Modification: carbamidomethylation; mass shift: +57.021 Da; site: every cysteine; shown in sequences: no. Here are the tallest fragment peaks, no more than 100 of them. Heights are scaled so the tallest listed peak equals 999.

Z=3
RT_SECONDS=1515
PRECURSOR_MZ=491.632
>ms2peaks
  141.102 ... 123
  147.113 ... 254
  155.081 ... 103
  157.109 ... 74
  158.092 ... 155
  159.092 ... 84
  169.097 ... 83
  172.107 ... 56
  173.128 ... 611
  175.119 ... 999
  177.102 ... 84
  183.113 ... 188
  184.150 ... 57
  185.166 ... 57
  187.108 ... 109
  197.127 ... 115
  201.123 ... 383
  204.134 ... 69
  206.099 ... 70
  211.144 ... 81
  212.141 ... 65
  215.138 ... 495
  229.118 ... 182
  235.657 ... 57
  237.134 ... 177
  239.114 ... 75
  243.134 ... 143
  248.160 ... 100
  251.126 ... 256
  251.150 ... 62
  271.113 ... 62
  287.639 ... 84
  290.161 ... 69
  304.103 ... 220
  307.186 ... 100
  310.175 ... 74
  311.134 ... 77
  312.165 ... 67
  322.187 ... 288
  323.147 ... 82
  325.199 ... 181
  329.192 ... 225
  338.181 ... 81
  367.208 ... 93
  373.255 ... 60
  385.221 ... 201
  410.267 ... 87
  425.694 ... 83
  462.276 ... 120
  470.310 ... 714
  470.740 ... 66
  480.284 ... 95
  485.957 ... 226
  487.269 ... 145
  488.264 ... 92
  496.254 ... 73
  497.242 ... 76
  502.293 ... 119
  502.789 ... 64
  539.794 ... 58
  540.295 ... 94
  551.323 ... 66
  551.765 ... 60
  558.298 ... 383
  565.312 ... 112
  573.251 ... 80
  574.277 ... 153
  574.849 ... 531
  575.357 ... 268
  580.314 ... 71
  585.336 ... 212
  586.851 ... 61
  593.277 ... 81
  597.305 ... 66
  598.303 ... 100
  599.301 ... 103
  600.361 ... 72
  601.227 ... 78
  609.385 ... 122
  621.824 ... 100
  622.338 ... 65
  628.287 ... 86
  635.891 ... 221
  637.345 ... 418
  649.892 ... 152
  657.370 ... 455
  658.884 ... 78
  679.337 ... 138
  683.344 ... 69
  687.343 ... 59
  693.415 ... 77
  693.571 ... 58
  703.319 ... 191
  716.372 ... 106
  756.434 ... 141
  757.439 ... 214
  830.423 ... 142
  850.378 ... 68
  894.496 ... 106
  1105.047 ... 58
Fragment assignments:
- a2, 141.102
- y1-H2O, 157.109
- y1-NH3, 158.092
- b2, 169.097
- y1, 175.119
- y4(2+), 235.657
- b3-H2O, 307.186
- b3, 325.199
- y3, 373.255
- y7-NH3(2+), 410.267
- y4, 470.310
- parent-NH3(3+), 485.957
- b10(2+), 502.293
- y11(2+), 574.849
- b6, 580.314
- b12(2+), 600.361
- y5-NH3, 609.385
- b7, 637.345
- b13(2+), 649.892
Candidate: APRPASGPLRPVVR [very high, 99%]
Modified residues: none | Theoretical neutral mass: 1471.8736 Da | Intensity explained: 29% | Cleavages seen: 8 of 13 | Organism: Bos taurus | Observed mass: 1471.874 Da | Residues whose order the peaks leave open: A1-P2, P4-S6, P8-R10

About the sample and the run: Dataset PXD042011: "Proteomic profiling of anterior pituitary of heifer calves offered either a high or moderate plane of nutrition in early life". Organism of origin: Bos taurus. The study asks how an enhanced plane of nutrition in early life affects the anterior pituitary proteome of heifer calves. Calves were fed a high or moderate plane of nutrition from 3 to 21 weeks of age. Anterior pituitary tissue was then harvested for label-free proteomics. Recorded for this sample: material: anterior pituitary; time: 21 weeks of age. Proteolysis: trypsin. Run on Q Exactive HF, fragmented with HCD.